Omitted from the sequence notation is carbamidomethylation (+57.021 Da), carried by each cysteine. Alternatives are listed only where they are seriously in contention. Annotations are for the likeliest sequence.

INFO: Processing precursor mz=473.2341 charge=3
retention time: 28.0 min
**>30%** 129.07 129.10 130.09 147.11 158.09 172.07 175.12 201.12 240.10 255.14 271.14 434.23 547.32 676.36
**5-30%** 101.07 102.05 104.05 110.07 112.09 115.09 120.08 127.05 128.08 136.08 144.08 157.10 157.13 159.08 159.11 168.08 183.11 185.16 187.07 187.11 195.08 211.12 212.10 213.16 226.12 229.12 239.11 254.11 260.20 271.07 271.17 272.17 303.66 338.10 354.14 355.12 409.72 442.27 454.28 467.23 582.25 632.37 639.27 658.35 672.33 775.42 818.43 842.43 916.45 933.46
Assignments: 101.07 [a(1)] | 102.05 [imm(E)] | 112.09 [imm(R-17)] | 129.10 [y(1)-18] | 130.09 [y(1)-17] | 147.11 [y(1)] | 239.11 [b(2)-18] | 240.10 [b(2)-17] | 354.14 [b(3)-18] | 355.12 [b(3)-17] | 409.72 [y(7)^2] | 582.25 [b(5)-18] | 632.37 [y(5)] | 639.27 [b(6)-18] | 818.43 [y(7)] | 933.46 [y(8)]
Peptide: QQDLDGELRSEK
Certainty: 90%
Alternatives: none close
Matched intensity: 27%
Bonds covered: 4 of 11
Organism: Homo sapiens
Measured neutral mass: 1416.680 Da
Residues the ladder does not order: Q1-L4, G6-E7, L8-E11

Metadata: Species in the dataset: Caenorhabditis elegans and Homo sapiens. Digestion was done with trypsin. Fragmentation by HCD; spectra measured on Q Exactive HF.